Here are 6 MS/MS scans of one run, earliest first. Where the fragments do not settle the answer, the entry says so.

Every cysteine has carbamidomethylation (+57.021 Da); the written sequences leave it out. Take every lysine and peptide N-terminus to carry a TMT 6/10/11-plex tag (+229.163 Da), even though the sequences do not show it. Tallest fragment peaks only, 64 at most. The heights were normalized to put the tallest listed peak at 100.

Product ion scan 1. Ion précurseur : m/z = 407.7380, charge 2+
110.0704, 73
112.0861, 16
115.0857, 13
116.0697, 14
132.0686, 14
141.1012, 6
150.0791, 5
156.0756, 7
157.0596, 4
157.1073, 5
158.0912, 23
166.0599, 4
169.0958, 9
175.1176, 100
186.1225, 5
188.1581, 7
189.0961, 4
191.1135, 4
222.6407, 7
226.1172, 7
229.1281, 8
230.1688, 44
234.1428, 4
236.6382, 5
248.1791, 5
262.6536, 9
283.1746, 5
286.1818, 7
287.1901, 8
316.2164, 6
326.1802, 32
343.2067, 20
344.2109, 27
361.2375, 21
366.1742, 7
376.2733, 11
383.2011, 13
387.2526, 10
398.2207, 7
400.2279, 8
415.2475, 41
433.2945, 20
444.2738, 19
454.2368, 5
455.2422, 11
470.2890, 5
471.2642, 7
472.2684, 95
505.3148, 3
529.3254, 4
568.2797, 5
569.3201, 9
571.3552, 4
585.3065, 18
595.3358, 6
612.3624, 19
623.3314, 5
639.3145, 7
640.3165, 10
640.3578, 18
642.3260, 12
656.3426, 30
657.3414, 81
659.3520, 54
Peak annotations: 175.12: y1 +R, 343.21: y3 +PA, 400.23: y4 +G, 471.26: y5 +A, 287.19: b1 +G, 344.21: b2 +G, 415.25: b3 +A, 472.27: b4 +G, 569.32: b5 +P, 640.36: b6 +A, 157.11: y1-18, 158.09: y1-17, 229.13: y2-17, 326.18: y3-17, 383.20: y4-17, 454.24: y5-17, 316.22: a2, 387.25: a3, 444.27: a4, 612.36: a6, 141.10: int PA-28, 169.10: int PA, 226.12: int AGP, 112.09: imm R-17, 230.17: whole tag
Likeliest peptide: GGAGPAR (0.45) or GGAGAPR (0.05) or anything else (0.50)
These differ by one swap of neighbours.

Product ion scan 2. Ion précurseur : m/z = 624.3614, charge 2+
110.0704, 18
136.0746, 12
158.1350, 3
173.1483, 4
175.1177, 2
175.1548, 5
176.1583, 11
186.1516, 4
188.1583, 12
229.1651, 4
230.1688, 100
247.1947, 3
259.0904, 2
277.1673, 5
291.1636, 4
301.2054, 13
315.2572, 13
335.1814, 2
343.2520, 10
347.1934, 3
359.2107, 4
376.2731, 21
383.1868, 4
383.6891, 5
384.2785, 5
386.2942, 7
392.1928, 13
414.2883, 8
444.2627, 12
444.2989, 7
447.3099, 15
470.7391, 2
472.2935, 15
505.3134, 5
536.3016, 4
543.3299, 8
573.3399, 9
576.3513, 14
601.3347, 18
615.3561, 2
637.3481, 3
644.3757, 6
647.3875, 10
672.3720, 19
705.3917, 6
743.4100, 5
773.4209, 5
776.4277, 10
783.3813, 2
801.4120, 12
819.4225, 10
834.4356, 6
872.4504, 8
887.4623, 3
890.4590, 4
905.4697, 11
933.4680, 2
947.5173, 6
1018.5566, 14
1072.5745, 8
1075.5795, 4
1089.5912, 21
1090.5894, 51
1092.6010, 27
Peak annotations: 376.27: y1 +K, 447.31: y2 +A, 576.35: y3 +E, 705.39: y4 +E, 834.44: y5 +E, 905.47: y6 +A, 343.25: b1 +I, 414.29: b2 +A, 543.33: b3 +E, 672.37: b4 +E, 801.41: b5 +E, 872.45: b6 +A, 887.46: y6-18, 315.26: a1, 386.29: a2, 644.38: a4, 773.42: a5, 615.36: prec-18(2+), 230.17: whole tag
Likeliest peptide: IAEEEAK (0.75) or ALEEAEK (0.15) or anything else (0.10)
More than one sequence is compatible with the scan.

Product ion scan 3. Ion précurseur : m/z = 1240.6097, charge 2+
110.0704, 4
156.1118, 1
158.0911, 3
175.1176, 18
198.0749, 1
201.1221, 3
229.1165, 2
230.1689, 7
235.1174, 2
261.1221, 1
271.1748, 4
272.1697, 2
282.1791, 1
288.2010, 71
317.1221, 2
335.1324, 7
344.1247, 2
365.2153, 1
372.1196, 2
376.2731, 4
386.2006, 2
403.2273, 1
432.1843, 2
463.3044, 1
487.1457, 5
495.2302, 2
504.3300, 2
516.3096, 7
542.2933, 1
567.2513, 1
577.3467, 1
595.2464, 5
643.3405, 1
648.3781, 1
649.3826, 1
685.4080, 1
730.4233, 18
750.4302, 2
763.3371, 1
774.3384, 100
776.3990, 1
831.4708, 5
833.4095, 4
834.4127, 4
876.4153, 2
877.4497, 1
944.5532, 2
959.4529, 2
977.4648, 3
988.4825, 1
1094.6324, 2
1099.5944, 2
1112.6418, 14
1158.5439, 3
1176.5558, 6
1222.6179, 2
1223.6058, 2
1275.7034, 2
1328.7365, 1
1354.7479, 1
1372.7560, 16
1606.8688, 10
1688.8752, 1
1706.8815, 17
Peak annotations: nothing assigned
Likeliest peptide: none found

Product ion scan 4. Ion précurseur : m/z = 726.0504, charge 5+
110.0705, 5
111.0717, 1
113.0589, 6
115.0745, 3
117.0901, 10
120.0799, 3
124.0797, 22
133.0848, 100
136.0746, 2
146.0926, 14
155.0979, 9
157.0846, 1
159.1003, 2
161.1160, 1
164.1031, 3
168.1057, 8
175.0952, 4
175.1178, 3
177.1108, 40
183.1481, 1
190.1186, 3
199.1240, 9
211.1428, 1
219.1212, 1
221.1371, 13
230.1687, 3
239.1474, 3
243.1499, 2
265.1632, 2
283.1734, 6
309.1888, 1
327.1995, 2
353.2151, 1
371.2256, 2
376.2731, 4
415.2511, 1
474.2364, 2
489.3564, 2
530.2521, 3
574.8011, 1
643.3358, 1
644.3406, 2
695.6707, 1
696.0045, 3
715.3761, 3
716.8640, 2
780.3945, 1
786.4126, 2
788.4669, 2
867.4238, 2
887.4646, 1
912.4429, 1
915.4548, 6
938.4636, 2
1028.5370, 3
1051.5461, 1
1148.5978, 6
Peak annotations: nothing assigned
Likeliest peptide: unknown

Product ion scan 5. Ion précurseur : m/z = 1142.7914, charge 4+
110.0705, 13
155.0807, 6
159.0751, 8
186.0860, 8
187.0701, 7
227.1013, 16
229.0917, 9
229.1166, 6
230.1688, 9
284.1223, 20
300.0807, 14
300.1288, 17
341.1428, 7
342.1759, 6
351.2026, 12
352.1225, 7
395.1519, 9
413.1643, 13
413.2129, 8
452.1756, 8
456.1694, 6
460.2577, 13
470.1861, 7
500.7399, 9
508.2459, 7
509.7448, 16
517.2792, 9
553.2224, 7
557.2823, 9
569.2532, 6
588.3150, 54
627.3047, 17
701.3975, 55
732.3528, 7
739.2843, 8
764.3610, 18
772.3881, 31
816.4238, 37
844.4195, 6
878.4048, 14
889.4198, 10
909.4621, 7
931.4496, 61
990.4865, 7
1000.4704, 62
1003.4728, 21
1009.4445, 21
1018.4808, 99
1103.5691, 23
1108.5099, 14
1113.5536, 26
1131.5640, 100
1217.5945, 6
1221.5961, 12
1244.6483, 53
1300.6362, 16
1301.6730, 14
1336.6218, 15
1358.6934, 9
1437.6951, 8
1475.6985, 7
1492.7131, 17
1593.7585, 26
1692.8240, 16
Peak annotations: nothing assigned
Likeliest peptide: no confident match

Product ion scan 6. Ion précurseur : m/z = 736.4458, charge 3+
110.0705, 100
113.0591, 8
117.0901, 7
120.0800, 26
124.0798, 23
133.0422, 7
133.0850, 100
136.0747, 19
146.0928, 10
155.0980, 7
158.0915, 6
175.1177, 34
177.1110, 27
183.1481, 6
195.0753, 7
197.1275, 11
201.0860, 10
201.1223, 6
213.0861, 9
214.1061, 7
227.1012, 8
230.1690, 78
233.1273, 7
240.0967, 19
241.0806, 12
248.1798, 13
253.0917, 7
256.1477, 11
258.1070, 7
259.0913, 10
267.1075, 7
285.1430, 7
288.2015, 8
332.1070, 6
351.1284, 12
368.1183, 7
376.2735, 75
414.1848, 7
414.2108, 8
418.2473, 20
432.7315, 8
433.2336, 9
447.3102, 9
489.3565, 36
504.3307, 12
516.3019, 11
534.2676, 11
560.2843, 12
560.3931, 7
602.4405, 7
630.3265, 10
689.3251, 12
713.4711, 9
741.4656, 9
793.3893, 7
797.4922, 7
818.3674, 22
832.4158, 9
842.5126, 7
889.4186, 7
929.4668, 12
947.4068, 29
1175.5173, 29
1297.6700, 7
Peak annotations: nothing assigned
Likeliest peptide: no confident match

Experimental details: The proteins had been digested by trypsin. The fragmentation method was HCD.